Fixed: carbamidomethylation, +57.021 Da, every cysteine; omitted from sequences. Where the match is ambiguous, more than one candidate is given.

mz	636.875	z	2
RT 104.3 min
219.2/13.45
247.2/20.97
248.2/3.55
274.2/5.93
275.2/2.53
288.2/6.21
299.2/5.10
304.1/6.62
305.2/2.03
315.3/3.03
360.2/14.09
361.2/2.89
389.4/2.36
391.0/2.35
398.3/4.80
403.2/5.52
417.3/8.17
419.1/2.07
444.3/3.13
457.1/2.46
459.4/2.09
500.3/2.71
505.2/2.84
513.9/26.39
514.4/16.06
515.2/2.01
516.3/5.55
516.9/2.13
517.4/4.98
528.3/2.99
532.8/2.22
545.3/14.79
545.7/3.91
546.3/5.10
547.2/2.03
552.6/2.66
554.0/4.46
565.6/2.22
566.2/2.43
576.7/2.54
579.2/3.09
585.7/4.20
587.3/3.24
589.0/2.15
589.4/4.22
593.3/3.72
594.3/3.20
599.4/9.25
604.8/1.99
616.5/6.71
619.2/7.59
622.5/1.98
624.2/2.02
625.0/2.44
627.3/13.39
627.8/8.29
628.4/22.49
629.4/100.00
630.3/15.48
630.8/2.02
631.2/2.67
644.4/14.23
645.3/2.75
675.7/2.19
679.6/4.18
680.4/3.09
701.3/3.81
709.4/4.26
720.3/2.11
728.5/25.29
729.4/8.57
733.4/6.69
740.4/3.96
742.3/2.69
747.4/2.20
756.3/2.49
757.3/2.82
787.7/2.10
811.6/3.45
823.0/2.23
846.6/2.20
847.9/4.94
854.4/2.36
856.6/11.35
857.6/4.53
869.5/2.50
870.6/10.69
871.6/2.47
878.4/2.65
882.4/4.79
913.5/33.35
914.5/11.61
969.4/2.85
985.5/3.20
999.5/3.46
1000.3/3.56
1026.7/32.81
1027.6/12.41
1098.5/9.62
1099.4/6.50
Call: VFLGQVPIMLR
Conf.: high
Formula: C60H101N15O13S
Calculated mass: 1271.7424 Da
Matched intensity: 59%
Taxon: Prymnesium parvum
Order not shown by the fragments: V1-F2, P7-M9, L10-R11
Peak labels:
288.2: y2
629.4: y5
728.5: y6
856.6: y7
913.5: y8
1026.7: y9
513.9: y9^2
247.2: b2
360.2: b3
417.3: b4
545.3: b5
644.4: b6
514.4: y4-H2O
528.3: b5-NH3
627.3: b6-NH3
219.2: a2
627.8: precursor-H2O^2
361.2: b3 M+1
630.3: y5 M+1
645.3: b6 M+1
729.4: y6 M+1
857.6: y7 M+1
914.5: y8 M+1
1027.6: y9 M+1

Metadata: This one is from Prymnesium parvum. The peptides come from proteins digested with trypsin. The fragmentation method was CID, and the measurements were made on Orbitrap Fusion. MS2 resolution: low (0.5 m/z tolerance).